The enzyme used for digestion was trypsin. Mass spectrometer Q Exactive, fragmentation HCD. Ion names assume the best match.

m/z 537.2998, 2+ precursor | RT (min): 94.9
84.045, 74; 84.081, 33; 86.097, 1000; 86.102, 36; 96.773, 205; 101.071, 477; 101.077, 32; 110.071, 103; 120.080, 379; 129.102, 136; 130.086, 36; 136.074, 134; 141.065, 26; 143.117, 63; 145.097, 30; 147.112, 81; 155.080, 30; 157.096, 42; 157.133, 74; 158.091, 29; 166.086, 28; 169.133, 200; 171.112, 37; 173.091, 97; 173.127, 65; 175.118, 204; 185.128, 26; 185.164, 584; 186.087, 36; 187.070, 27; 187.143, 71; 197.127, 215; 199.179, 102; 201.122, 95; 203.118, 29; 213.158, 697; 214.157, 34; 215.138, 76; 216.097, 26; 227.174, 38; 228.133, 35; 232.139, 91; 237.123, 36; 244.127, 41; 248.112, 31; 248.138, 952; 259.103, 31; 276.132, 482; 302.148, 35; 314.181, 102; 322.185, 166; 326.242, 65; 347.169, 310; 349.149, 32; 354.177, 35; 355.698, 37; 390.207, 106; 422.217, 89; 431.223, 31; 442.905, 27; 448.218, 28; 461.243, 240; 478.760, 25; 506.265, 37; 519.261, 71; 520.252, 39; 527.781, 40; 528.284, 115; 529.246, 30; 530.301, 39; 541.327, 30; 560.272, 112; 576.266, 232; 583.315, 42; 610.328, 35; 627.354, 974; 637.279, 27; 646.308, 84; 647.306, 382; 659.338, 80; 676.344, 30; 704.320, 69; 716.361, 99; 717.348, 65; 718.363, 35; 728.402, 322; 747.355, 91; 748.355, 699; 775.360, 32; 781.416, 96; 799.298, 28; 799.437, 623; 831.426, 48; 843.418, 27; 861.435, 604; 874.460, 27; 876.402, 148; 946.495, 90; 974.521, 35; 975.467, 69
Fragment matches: 175.118 = y1 +R, 232.139 = y2 +G, 390.207 = y4 +GT, 461.243 = y5 +A, 576.266 = y6 +D, 647.306 = y7 +A, 748.355 = y8 +T, 861.435 = y9 +L, 431.223 = y9^2+, 974.521 = y10 +L, 213.158 = b2 +VL, 326.242 = b3 +L, 158.091 = y1-17, 843.418 = y9-18, 422.217 = y9-18^2+, 478.760 = y10-18^2+, 185.164 = a2, 216.097 = int GTG, 86.097 = immonium L/I
Assignment: VLLTADAGTGR (high, 99%)
Mods: none
Chemical formula: C45H80N14O16
Calculated monoisotopic mass: 1072.5877 Da
Error: -2.4 ppm
Share of listed intensity explained: 36%
Bond coverage: 9 of 10
Precursor neutral mass: 1072.585 Da
Cleavage: one end was not made by the enzyme
Order not fixed by the main ion series: G8-T9